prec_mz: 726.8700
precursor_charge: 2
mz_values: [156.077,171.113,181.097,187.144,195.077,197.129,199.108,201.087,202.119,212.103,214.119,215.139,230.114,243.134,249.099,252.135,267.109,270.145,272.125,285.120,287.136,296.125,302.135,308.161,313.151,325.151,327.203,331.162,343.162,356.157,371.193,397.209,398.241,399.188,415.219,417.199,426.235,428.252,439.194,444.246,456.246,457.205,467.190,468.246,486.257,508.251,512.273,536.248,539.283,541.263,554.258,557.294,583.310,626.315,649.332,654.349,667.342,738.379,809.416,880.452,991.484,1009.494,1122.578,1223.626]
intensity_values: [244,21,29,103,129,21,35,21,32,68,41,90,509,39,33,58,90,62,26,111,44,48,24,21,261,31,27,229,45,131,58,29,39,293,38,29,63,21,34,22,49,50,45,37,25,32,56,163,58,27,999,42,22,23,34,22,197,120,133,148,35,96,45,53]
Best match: TQTLEAAALPTAEH
Match probability: 99%
Modifications: none; Formula: C62H101N17O23; Share of listed intensity explained: 84%; Bond coverage: 12 of 13; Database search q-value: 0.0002; Organism: Caenorhabditis elegans; Measured neutral mass: 1451.725 Da; Specificity: one end was not made by the enzyme; Stretches of unproven order: T1-Q2
Fragment matches: 156.077 y1, 171.113 int(PT-CO), 181.097 int(PT-H2O), 187.144 int(TL-CO), 197.129 int(TL-H2O), 199.108 int(PT), 201.087 int(EA), 202.119 a2, 212.103 b2-H2O, 214.119 int(AAA), 215.139 int(TL), 230.114 b2, 243.134 int(LE), 252.135 int(PTA-H2O), 267.109 y2-H2O, 270.145 int(PTA), 272.125 int(EAA), 285.120 y2, 302.135 int(TAE), 313.151 b3-H2O, 327.203 int(AAAL), 331.162 b3, 343.162 int(EAAA), 356.157 y3, 399.188 int(PTAE), 415.219 int(TLEA), 426.235 b4-H2O, 439.194 y4-H2O, 444.246 b4, 457.205 y4, 536.248 y5-H2O, 554.258 y5, 626.315 b6-H2O, 649.332 y6-H2O, 667.342 y6, 738.379 y7, 809.416 y8, 880.452 y9, 991.484 y10-H2O, 1009.494 y10, 1122.578 y11, 1223.626 y12

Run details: Sampled organism(s): Caenorhabditis elegans. Sample conditions: strain: syp-4::ha(ie29); gfp::cosa-1(meIs8); genotype: HA-tagged SYP-4, GFP-tagged COSA-1; material: meiotic nuclei from germline; time: young adult (48 hours after L1); medium: peptone-enriched nematode growth medium with E. coli OP50; treatment: bait: anti-HA antibody (SYP-4::HA); extract: anti-HA immunoprecipitation, in-gel digestion. The protein sample was treated with chymotrypsin for digestion.